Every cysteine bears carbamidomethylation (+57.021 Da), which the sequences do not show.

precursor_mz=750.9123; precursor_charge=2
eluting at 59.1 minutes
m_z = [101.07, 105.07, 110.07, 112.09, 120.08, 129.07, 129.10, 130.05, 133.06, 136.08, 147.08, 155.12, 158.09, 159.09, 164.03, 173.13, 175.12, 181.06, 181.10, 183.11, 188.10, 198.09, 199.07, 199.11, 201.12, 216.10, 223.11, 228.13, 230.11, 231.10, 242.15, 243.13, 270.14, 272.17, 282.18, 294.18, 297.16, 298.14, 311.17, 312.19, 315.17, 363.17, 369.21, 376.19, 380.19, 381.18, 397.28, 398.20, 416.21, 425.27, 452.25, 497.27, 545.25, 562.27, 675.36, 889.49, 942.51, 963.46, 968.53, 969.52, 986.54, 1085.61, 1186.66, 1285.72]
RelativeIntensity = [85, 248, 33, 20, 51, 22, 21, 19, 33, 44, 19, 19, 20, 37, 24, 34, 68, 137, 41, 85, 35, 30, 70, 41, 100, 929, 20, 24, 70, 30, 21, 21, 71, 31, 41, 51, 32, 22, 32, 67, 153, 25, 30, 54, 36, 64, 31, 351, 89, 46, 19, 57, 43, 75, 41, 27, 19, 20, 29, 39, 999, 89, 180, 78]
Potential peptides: {"SQVTVPTLIWGGSR": 0.99}
Modified residues: none
Calculated monoisotopic mass: 1499.8096 Da
Precursor mass error: +0.3 ppm
Share of listed intensity explained: 77%
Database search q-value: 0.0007
Source protein: DUF1400 domain-containing protein (Synpcc7942_0391, Q31R96)
Protein's organism: Synechococcus elongatus
Precursor neutral mass: 1499.810 Da
Residues the ladder does not order: S1-Q2, T7-L8, G11-S13
Fragment matches:
- 101.07: Imm-Q
- 112.09: Imm-R-NH3
- 158.09: y1-NH3
- 159.09: Imm-W
- 173.13: int VT-CO
- 175.12: y1
- 181.10: int PT-H2O
- 183.11: int VT-H2O
- 188.10: a2
- 198.09: b2-H2O
- 199.07: b2-NH3
- 199.11: int PT
- 201.12: int VT
- 216.10: b2
- 228.13: int QV
- 294.18: int PTL-H2O
- 297.16: b3-H2O
- 298.14: b3-NH3
- 312.19: int PTL
- 315.17: b3
- 376.19: y4
- 398.20: b4-H2O
- 416.21: b4
- 425.27: int PTLI
- 497.27: b5-H2O
- 545.25: y5-NH3
- 562.27: y5
- 675.36: y6
- 889.49: y8
- 968.53: y9-H2O
- 969.52: y9-NH3
- 986.54: y9
- 1085.61: y10
- 1186.66: y11
- 1285.72: y12

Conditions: Sample from Synechococcus elongatus PCC 7942 = FACHB-805. Sample conditions: strain: PCC 7942; material: isolated thylakoid membranes; genotype: wild type; medium: BG11; treatment: growth light (40 µmol photons m-2 s-1); time: 14 days. Digestion protease: trypsin. Spectra were acquired on Q Exactive.